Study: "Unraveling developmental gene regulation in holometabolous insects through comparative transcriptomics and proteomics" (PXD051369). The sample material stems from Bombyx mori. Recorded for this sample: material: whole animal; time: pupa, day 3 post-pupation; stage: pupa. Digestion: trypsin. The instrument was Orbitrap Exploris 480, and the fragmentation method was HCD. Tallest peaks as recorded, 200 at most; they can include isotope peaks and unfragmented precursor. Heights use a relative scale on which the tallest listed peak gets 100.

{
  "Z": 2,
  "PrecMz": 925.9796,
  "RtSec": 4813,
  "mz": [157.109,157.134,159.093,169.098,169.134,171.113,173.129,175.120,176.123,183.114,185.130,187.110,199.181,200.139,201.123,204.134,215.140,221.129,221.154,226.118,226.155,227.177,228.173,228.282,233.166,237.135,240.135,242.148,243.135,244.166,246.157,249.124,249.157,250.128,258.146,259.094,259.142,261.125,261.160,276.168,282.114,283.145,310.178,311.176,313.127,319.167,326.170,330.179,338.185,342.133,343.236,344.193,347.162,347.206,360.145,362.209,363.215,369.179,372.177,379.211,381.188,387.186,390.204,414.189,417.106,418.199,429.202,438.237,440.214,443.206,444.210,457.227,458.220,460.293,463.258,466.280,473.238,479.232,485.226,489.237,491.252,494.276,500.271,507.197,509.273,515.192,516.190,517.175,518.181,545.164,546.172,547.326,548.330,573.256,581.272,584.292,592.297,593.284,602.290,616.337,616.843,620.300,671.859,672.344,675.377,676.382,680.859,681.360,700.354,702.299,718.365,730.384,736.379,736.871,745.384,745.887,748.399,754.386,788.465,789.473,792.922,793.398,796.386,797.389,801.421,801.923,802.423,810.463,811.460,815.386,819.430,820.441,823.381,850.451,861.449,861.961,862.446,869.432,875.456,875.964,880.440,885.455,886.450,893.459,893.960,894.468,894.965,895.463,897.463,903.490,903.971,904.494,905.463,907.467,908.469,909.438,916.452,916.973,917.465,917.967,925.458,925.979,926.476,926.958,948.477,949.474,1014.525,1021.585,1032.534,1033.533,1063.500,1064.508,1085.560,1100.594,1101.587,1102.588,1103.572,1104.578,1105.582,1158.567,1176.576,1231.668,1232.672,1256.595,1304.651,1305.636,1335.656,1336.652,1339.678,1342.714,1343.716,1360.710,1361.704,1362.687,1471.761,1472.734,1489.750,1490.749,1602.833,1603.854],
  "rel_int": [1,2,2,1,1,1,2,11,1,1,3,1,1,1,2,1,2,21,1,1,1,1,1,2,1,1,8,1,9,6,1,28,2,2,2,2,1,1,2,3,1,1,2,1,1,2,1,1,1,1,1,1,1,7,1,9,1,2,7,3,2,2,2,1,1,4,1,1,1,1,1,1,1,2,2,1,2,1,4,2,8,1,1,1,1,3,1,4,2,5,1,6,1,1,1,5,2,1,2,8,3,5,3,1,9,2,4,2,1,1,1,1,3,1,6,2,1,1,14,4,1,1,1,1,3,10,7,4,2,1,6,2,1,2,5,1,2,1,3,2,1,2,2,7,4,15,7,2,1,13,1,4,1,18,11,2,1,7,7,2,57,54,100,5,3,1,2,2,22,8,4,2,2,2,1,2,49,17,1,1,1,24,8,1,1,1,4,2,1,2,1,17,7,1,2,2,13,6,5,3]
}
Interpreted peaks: 157.109 y1-H2O, 157.134 internal-IA-CO, 173.129 internal-SI-CO, 175.120 y1, 176.123 y1 M+1, 183.114 internal-SI-H2O, 185.130 internal-IA, 200.139 internal-KA, 201.123 internal-SI, 215.140 internal-LE-CO, 221.129 a2, 233.166 internal-FL-CO, 240.135 internal-EK-H2O, 242.148 internal-IQ, 243.135 internal-LE, 249.124 b2, 250.128 b2 M+1, 258.146 internal-EK, 259.094 internal-EE, 259.142 y2-NH3, 261.160 internal-FL, 276.168 y2, 330.179 y3-NH3, 344.193 b3-H2O, 347.206 y3, 362.209 b3, 363.215 b3 M+1, 369.179 internal-EEK-H2O, 372.177 internal-LEE, 387.186 internal-EEK, 390.204 internal-FLE, 429.202 internal-AEDI, 444.210 internal-KAED, 460.293 y4, 463.258 a4, 473.238 b4-H2O, 491.252 b4, 500.271 internal-LEEK, 547.326 y5, 548.330 y5 M+1, 592.297 a5, 602.290 b5-H2O, 616.337 y11²⁺, 616.843 y11²⁺ M+1, 620.300 b5, 671.859 y12-H2O²⁺, 672.344 y12-NH3²⁺, 675.377 y6, 676.382 y6 M+1, 680.859 y12²⁺, 681.360 y12²⁺ M+1, 730.384 b6-H2O, 736.379 y13-H2O²⁺, 736.871 y13-NH3²⁺, 745.384 y13²⁺, 745.887 y13²⁺ M+1, 748.399 b6, 788.465 y7, 789.473 y7 M+1, 792.922 y14-H2O²⁺, 793.398 y14-NH3²⁺, 801.421 b7-H2O, 801.923 y14²⁺, 802.423 y14²⁺ M+1, 819.430 b7, 875.456 y15²⁺, 875.964 y15²⁺ M+1, 903.490 y8, 904.494 y8 M+1, 916.973 prec-H2O²⁺, 925.979 prec²⁺, 926.476 prec²⁺ M+1, 948.477 b8, 949.474 b8 M+1, 1014.525 y9-H2O, 1032.534 y9, 1033.533 y9 M+1, 1063.500 b9, 1064.508 b9 M+1, 1085.560 y10-H2O, 1103.572 y10, 1104.578 y10 M+1, 1105.582 y10 M+2, 1158.567 b10-H2O, 1176.576 b10, 1231.668 y11, 1232.672 y11 M+1, 1304.651 b11, 1342.714 y12-H2O, 1343.716 y12-H2O M+1, 1360.710 y12, 1361.704 y12 M+1, 1471.761 y13-H2O, 1472.734 y13-NH3, 1489.750 y13, 1490.749 y13 M+1, 1602.833 y14
Match: TFLEEKAEDIQSIATR - 99%
Modified residues: none | Chemical formula: C80H131N21O29 | Monoisotopic mass: 1849.9422 Da | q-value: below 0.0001 | From protein: Uncharacterized protein (101742613, A0A8R2AQY0) | Taxon: Bombyx mori